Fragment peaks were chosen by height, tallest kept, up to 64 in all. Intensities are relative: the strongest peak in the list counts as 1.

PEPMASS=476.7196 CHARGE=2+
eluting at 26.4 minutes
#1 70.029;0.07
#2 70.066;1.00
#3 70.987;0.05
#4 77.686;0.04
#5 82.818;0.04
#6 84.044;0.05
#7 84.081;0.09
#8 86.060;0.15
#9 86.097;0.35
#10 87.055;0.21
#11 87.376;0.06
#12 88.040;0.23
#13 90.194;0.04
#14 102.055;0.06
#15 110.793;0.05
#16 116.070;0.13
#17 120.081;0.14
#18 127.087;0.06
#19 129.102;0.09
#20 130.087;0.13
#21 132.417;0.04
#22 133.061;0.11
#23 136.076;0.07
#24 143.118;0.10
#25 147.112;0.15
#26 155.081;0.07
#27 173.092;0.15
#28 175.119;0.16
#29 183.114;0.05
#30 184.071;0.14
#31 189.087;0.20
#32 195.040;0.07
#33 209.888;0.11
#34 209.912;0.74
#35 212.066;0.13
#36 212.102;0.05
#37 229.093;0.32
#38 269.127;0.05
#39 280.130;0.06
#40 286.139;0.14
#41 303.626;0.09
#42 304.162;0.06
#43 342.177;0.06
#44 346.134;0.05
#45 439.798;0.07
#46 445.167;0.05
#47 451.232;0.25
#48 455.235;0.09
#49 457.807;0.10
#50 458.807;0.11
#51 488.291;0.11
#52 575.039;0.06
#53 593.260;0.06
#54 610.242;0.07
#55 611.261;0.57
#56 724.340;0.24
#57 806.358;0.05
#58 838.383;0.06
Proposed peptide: NNIC[Carbamidomethyl]FER
Confidence in the match: 0.99
Mods: carbamidomethylation on C4
Formula: C39H61N13O13S
Explained intensity: 33%
Bonds covered: 6 of 6
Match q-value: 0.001
Precursor neutral mass: 951.425 Da
Residues the ladder does not order: none
Peak identities: y1 (175.119); y2 (304.162); y3 (451.232); y4 (611.261); y5 (724.340); y6 (838.383); b2 (229.093); b3 (342.177); b2-NH3 (212.066); a1 (87.055); E-H2O immonium (84.044); L/I immonium (86.097); E immonium (102.055); F immonium (120.081)

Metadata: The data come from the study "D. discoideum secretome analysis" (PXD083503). Origin (species): Dictyostelium discoideum. Cells starved 6 h at 50 million cells/mL in phosphate buffer-sorbitol with CaCl2; supernatant cleared by successive centrifugations and 0.22 µm filtration; proteins identified by ESI-LC-MS/MS on a Q Exactive. The sample: material: culture supernatant (secretome); treatment: starvation; time: 6 h; medium: phosphate buffer-sorbitol with 100 µM CaCl2. Protease for the digest: trypsin. The data come from Q Exactive.